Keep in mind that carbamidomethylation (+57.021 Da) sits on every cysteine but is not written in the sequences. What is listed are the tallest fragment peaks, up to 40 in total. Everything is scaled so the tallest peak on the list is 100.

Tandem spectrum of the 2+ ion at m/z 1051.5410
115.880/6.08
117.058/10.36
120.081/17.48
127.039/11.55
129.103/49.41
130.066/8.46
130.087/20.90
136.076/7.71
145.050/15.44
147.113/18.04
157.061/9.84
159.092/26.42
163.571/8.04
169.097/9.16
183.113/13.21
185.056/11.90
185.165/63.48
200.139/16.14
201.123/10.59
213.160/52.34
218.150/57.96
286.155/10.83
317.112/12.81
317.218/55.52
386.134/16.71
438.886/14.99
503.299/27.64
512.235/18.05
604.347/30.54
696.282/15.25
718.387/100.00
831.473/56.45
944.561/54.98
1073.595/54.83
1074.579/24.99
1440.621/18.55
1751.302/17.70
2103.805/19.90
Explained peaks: 129.10 (y1-18), 130.09 (y1-17), 147.11 (y1), 159.09 (imm W), 185.17 (a2), 200.14 (y2-18), 201.12 (y2-17), 213.16 (b2), 218.15 (y2), 286.16 (internal-WV), 317.11 (internal-SNN[+0.9840]), 317.22 (y3), 503.30 (y4), 512.24 (b5-17), 604.35 (y5), 718.39 (y6), 831.47 (y7), 944.56 (y8), 1073.60 (y9)
Rank 1: VLSNN[+0.9840]SDANLELINTWVAK
Confidence in the match: toss-up
Lower-ranked matches: VLSN[+0.9840]NSDANLELINTWVAK, toss-up
From protein: Plasma protease C1 inhibitor (SERPING1, P05155)
Protein's organism: Homo sapiens
Observed mass: 2101.067 Da

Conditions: Derived from Homo sapiens. The protease used was trypsin. Fragment ions were generated by HCD.